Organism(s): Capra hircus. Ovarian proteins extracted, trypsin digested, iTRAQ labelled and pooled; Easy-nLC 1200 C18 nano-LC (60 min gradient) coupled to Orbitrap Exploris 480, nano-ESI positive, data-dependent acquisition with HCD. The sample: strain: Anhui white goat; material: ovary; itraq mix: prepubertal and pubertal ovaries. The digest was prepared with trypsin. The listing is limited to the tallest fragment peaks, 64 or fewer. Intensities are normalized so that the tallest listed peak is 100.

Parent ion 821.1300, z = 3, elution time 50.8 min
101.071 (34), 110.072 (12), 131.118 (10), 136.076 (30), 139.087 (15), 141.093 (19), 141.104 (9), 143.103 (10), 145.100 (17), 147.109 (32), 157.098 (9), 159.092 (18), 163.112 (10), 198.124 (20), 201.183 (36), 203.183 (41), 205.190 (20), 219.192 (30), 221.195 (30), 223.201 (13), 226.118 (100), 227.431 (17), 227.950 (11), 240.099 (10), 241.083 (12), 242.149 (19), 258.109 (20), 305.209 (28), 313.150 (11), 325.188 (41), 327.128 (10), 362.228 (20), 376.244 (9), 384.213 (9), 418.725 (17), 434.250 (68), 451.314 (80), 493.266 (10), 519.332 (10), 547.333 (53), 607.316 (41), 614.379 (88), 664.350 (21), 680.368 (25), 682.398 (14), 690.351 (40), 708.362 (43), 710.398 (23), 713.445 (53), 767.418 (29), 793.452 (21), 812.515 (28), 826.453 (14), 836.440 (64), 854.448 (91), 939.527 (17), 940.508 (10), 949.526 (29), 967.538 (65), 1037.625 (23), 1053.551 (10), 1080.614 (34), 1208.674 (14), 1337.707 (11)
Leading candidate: [iTRAQ8plex]-ELYGSILQESPQVVYK[iTRAQ8plex]
Reliability: 0.99
Modified residues: an iTRAQ 8-plex tag on the N-terminus and an iTRAQ 8-plex tag on K16; Calculated mass: 2460.3726 Da; Mass error: -1.8 ppm; Share of listed intensity explained: 59%; Backbone bonds with an ion: 14 of 15; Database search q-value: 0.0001; Observed mass: 2460.368 Da
Labelled peaks: 226.118 -> internal PQ; 854.448 -> b5; 614.379 -> y2; 451.314 -> y1; 434.250 -> b1; 967.538 -> b6; 836.440 -> b5-18; 547.333 -> b2; 713.445 -> y3; 101.071 -> Imm-Q; 1080.614 -> b7; 136.076 -> Imm-Y; 767.418 -> b4; 949.526 -> b6-18; 305.209 -> intact tag; 812.515 -> y4; 710.398 -> b3; 1037.625 -> y6; 258.109 -> internal QE; 198.124 -> internal PQ-28; 242.149 -> internal LQ; 682.398 -> a3; 826.453 -> a5; 1208.674 -> b8; 313.150 -> internal SPQ; 1337.707 -> b9; 519.332 -> a2